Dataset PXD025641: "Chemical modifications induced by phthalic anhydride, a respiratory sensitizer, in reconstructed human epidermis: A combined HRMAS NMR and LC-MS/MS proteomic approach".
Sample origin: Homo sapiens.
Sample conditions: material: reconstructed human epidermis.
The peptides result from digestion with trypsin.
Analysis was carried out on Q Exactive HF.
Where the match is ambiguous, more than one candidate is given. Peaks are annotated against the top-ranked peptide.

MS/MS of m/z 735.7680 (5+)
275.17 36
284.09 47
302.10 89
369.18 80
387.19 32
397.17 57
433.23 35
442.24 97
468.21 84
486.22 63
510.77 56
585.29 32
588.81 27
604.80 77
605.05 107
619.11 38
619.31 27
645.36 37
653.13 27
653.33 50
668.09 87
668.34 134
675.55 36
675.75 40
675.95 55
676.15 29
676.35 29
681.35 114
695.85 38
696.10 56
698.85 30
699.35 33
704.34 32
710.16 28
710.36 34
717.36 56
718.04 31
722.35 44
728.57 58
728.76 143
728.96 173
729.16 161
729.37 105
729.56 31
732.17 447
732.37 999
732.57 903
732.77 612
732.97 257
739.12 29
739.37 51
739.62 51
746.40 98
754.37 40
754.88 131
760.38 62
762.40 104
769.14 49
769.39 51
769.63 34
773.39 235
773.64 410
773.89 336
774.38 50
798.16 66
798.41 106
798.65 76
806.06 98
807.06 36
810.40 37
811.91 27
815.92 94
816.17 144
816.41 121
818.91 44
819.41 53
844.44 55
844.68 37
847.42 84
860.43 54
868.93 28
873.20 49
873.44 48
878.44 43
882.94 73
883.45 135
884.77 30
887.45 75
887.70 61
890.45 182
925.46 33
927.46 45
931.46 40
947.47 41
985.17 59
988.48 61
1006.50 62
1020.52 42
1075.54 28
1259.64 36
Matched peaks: {"y3 +AGK": 275.17, "y6 +LEQ": 645.36, "y7 +T": 746.40, "y8 +H": 883.45, "y8^2+": 442.24, "y9 +H": 1020.52, "y9^2+": 510.77, "y11^2+ +GV": 588.81, "y13^2+ +GQ": 681.35, "y14^2+ +F": 754.88, "y15^2+ +Q": 818.91, "y16^2+ +G": 847.42, "y17^2+ +A": 882.94, "y18^2+ +E": 947.47, "y21^2+ +AGK": 1075.54, "y21^3+": 717.36, "y22^3+ +E": 760.38, "y23^3+ +H": 806.06, "y26^3+ +PGV": 890.45, "y29^3+ +GVQ": 985.17, "y33^5+": 675.55, "b3 +EGD": 302.10, "b5 +IA": 486.22, "b6 +V": 585.29, "b7 +H": 722.35, "b9 +GV": 878.44, "b10 +Q": 1006.50, "b13 +PGV": 1259.64, "b14^2+ +H": 698.85, "b28^3+": 931.46, "y8-H2O^2+": 433.23, "y15-NH3^2+": 810.40, "b3-H2O": 284.09, "b4-H2O": 397.17, "b5-H2O": 468.21, "b7-H2O": 704.34, "b9-H2O": 860.43, "b10-H2O": 988.48, "b15-H2O^2+": 754.37, "parent-H2O^5+": 732.17, "parent-NH3^5+": 732.37, "y33^5+ isotope": 675.75, "y33^5+ 2nd isotope": 675.95, "y33^5+ 3rd isotope": 676.15, "b14^2+ isotope": 699.35, "parent-NH3^5+ isotope": 732.57, "parent-NH3^5+ 2nd isotope": 732.77, "parent-NH3^5+ 3rd isotope": 732.97, "y15^2+ isotope": 819.41}
Possible peptides: {"EGDIAVHGVQPGVHEAGKEAGQFGQGVHHTLEQAGK": "high"}
PTMs: none
Chemical formula: C158H244N50O52
Share of listed intensity explained: 59%
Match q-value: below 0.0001
Measured neutral mass: 3673.804 Da